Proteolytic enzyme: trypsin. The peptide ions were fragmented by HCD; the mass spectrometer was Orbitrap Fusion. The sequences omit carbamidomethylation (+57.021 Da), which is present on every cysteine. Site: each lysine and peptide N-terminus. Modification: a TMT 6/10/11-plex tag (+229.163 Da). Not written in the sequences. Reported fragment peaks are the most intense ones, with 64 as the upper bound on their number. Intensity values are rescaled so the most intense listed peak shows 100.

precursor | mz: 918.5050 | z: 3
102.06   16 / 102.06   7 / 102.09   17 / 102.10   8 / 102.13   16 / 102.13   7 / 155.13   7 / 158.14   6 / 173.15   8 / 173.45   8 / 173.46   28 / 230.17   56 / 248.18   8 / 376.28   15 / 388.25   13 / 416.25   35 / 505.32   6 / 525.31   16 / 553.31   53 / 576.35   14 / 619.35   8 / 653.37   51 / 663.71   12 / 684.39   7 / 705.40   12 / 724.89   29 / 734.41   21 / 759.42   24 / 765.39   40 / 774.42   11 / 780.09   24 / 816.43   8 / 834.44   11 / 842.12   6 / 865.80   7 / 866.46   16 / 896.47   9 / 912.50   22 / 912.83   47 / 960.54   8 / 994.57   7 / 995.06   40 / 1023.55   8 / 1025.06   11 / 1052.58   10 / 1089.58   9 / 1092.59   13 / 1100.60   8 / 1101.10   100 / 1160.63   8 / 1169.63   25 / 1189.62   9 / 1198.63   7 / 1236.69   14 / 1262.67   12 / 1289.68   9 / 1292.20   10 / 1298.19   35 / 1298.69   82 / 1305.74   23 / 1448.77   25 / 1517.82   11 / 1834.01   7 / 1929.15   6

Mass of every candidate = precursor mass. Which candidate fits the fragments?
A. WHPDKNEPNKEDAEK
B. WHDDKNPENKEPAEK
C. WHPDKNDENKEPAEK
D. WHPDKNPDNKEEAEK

Candidate D. Matched ions (b and y): 16 for A, 9 for B, 16 for C and 24 for D.

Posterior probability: 99%
Fragment annotation: 102.06 (E immonium); 230.17 (intact tag); 376.28 (y_1); 388.25 (a_1); 416.25 (b_1); 505.32 (y_2); 525.31 (a_2); 553.31 (b_2); 576.35 (y_3); 653.37 (y_7++); 684.39 (internal PDKN); 705.40 (y_4); 724.89 (b_8++); 734.41 (y_13+++); 759.42 (y_9++); 765.39 (b_4); 780.09 (y_14+++); 816.43 (y_10++); 834.44 (y_5); 896.47 (internal PDKNPD); 912.50 (parent-H2O+++); 912.83 (parent-NH3+++); 960.54 (b_10++); 995.06 (y_11++); 1025.06 (b_11++); 1052.58 (y_12++); 1089.58 (b_12++); 1092.59 (y_13-NH3++); 1101.10 (y_13++); 1160.63 (y_14-H2O++); 1169.63 (y_14++); 1189.62 (b_14++); 1236.69 (b_6); 1305.74 (y_7); 1448.77 (b_8); 1517.82 (y_9)